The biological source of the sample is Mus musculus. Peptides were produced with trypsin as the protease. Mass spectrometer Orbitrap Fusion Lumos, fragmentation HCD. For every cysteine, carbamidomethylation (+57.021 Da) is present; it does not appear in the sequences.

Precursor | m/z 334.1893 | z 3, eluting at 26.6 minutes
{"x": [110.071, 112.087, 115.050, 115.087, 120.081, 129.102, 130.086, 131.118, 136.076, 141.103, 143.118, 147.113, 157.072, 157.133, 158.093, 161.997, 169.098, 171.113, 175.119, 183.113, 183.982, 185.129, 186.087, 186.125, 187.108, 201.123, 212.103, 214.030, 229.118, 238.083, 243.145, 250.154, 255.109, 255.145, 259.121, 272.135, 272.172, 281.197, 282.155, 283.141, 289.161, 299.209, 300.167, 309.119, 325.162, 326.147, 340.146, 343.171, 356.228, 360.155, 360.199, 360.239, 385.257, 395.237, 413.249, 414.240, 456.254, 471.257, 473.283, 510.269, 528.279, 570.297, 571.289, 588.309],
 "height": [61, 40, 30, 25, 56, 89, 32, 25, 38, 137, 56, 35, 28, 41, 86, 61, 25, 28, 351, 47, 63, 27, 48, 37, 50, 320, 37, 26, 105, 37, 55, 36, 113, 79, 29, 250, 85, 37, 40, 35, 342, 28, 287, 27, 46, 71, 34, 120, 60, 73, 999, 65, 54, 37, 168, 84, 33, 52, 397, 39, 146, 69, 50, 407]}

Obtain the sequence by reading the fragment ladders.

The neutral mass of the precursor (m/z 334.1893, 3+) is 999.546 Da.

Take water plus a proton (19.018) as the start and read the y series from the C-terminus:
y1 175.119: +156.101 = R
y2 289.161: +114.042 = N
y3 360.199: +71.038 = A
y4 473.283: +113.084 = L/I
y5 588.309: +115.026 = D
MH+ exceeds the last y ion by 412.24, corresponding to a gap of unknown composition

The b series is read from the N-terminus and starts from a proton (1.007):
b2 300.167: +299.160 = maybe L/I + W; order not shown
b3 413.249: +113.082 = L/I
b4 528.279: +115.030 = D

Partial sequence: {299.160}LDLANR. Any L could be I.

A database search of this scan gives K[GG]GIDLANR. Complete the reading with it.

299.160: K[GG]G, 299.159 by calculation
Peptide mass: 999.546 Da (calculated).

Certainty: 0.99
Fragment ions:
* 360.199 = y3
* 588.309 = y5
* 473.283 = y4
* 175.119 = y1
* 289.161 = y2
* 201.123 = int. ID-CO
* 300.167 = b2
* 272.135 = y2-NH3
* 413.249 = b3
* 528.279 = b4
* 343.171 = y3-NH3
* 229.118 = int. ID
* 158.093 = y1-NH3
* 272.172 = a2
* 570.297 = y5-H2O
* 143.118 = int. GI-CO
* 385.257 = a3
* 571.289 = y5-NH3
* 186.087 = int. AN
* 157.133 = int. LA-CO
* 112.087 = immonium R-NH3
* 282.155 = b2-H2O
* 510.269 = b4-H2O
* 395.237 = b3-H2O
* 283.141 = b2-NH3
* 456.254 = y4-NH3
* 171.113 = int. GI
* 185.129 = int. LA